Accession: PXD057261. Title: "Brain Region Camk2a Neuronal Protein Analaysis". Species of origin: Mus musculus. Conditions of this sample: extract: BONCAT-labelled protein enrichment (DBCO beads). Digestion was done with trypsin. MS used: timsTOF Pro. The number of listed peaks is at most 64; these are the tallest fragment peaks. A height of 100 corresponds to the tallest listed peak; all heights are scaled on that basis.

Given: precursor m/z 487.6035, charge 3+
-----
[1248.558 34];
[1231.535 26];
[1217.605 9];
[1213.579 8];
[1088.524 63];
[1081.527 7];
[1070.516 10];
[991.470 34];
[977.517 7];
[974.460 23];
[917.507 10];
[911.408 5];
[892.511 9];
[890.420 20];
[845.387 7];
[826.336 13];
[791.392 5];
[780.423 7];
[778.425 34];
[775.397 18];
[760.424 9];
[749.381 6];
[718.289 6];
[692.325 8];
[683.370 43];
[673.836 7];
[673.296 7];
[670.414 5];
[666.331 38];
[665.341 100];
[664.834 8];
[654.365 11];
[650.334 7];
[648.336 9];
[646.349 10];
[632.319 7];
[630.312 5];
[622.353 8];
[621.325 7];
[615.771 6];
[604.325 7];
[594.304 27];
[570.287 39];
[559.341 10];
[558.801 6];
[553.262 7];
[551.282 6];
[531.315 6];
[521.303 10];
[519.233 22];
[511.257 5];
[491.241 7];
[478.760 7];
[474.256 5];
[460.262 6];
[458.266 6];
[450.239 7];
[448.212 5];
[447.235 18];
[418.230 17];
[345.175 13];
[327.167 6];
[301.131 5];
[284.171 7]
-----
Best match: SKEPQLIAFYHK, 99%
Modifications: none | Mass error: +4.3 ppm | Intensity explained: 35% | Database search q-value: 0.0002 | Protein match: Sodium/hydrogen exchanger 1 (Slc9a1, Q61165) | Species: Mus musculus
Assignments:
284.171,y2
447.235,y3
594.304,y4
665.341,y5
778.425,y6
345.175,b3
570.287,b5
683.370,b6
327.167,b3-H2O
553.262,b5-NH3
519.233,int. AFYH